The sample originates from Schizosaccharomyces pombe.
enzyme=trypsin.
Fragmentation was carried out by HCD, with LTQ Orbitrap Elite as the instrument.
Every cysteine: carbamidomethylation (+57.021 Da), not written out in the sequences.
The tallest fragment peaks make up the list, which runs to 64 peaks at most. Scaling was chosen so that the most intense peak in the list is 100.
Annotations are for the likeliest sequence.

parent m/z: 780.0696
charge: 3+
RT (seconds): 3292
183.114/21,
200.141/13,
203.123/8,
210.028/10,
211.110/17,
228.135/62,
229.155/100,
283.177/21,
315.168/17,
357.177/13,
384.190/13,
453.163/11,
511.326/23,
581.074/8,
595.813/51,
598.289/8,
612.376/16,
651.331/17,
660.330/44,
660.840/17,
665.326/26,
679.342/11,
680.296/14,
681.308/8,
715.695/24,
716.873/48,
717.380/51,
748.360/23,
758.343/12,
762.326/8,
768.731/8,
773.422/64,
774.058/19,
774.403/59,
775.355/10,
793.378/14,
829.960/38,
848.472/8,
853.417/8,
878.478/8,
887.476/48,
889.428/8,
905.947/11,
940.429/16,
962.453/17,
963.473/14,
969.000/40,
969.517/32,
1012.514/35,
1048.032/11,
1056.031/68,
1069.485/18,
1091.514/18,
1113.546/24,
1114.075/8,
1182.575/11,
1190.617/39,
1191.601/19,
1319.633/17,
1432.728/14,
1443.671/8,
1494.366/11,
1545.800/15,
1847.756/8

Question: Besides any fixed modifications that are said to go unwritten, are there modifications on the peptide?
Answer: No, none to report.

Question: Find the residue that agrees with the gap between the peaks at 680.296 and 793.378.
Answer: A difference of 113.082 is observed; it matches leucine or isoleucine (L/I), residue mass 113.084.

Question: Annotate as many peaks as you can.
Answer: y2 +PL at 229.155; y5 +PGK at 511.326; y6 +T at 612.376; y8 +HE at 878.478; y11 +PQS at 1190.617; y11++ at 595.813; y12 +E at 1319.633; y12++ at 660.330; y13 +I at 1432.728; y13++ at 716.873; y14 +L at 1545.800; y14++ at 773.422; y15++ +L at 829.960; y16++ +D at 887.476; y17++ +Y at 969.000; y18++ +S at 1012.514; y19++ +S at 1056.031; b2 +LN at 228.135; b3 +S at 315.168; b6 +SYD at 680.296; b7 +L at 793.378; y12-H2O++ at 651.331; b2-NH3 at 211.110; b4-H2O at 384.190; b7-H2O at 775.355; b8-NH3 at 889.428; a2 at 200.141; prec-H2O+++ at 774.058; prec-NH3+++ at 774.403; PGK internal at 283.177; SSYD internal at 453.163; y13++ 13C at 717.380

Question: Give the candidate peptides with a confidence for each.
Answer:
- LNSSYDLLIEPQSHETPGKPL [99%]

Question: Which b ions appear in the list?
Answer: b2, b3, b6 and b7.

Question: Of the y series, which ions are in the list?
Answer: y2, y5, y6, y8, y11, y12, y13, y14, y15, y16, y17, y18 and y19.

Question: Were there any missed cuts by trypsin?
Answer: Zero missed sites.

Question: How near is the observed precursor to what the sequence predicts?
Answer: The calculated m/z comes out at 780.0690, for an error of +0.7 ppm.